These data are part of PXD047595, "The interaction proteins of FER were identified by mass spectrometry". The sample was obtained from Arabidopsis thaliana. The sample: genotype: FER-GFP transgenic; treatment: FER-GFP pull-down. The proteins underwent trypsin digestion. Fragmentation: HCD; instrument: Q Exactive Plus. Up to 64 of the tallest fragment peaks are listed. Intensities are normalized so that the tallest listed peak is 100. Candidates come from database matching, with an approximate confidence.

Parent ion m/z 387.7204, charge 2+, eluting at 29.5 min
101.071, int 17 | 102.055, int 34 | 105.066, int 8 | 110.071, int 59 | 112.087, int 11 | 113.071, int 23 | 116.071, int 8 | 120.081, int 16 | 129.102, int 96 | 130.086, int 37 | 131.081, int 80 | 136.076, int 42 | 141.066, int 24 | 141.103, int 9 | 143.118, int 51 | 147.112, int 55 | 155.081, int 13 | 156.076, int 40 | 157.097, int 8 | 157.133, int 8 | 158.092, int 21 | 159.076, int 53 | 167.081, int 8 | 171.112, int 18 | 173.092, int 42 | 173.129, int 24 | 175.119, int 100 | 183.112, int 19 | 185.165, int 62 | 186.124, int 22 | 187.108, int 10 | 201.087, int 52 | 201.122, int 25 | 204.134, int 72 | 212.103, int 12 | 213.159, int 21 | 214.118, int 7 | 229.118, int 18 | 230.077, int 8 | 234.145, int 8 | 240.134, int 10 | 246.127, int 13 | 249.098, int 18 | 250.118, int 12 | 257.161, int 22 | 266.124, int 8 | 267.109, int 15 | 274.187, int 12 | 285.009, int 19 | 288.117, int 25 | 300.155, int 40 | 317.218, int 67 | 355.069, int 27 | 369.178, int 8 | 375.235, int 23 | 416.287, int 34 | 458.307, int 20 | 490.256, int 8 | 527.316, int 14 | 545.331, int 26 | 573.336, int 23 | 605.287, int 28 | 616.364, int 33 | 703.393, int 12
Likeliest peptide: ASAEVLGK, 99%
Formula: C33H59N9O12
Calculated mass: 773.4283 Da
Mass error: -2.7 ppm
Explained intensity: 42%
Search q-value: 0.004
Order not shown by the fragments: none
Annotated peaks:
101.071, int 17 (?) | 102.055, int 34 (imm. E) | 105.066, int 8 (?) | 110.071, int 59 (?) | 112.087, int 11 (?) | 113.071, int 23 (?) | 116.071, int 8 (?) | 120.081, int 16 (?) | 129.102, int 96 (y1-H2O) | 130.086, int 37 (y1-NH3) | 131.081, int 80 (a2) | 136.076, int 42 (?) | 141.066, int 24 (b2-H2O) | 141.103, int 9 (?) | 143.118, int 51 (?) | 147.112, int 55 (y1) | 155.081, int 13 (?) | 156.076, int 40 (?) | 157.097, int 8 (?) | 157.133, int 8 (?) | 158.092, int 21 (?) | 159.076, int 53 (b2) | 167.081, int 8 (?) | 171.112, int 18 (?) | 173.092, int 42 (?) | 173.129, int 24 (?) | 175.119, int 100 (?) | 183.112, int 19 (?) | 185.165, int 62 (?) | 186.124, int 22 (y2-H2O) | 187.108, int 10 (y2-NH3) | 201.087, int 52 (?) | 201.122, int 25 (?) | 204.134, int 72 (y2) | 212.103, int 12 (b3-H2O) | 213.159, int 21 (?) | 214.118, int 7 (?) | 229.118, int 18 (?) | 230.077, int 8 (?) | 234.145, int 8 (?) | 240.134, int 10 (?) | 246.127, int 13 (?) | 249.098, int 18 (?) | 250.118, int 12 (?) | 257.161, int 22 (?) | 266.124, int 8 (?) | 267.109, int 15 (?) | 274.187, int 12 (?) | 285.009, int 19 (?) | 288.117, int 25 (int. SAE) | 300.155, int 40 (int. AEV) | 317.218, int 67 (y3) | 355.069, int 27 (?) | 369.178, int 8 (?) | 375.235, int 23 (?) | 416.287, int 34 (y4) | 458.307, int 20 (?) | 490.256, int 8 (?) | 527.316, int 14 (y5-H2O) | 545.331, int 26 (y5) | 573.336, int 23 (?) | 605.287, int 28 (?) | 616.364, int 33 (y6) | 703.393, int 12 (y7)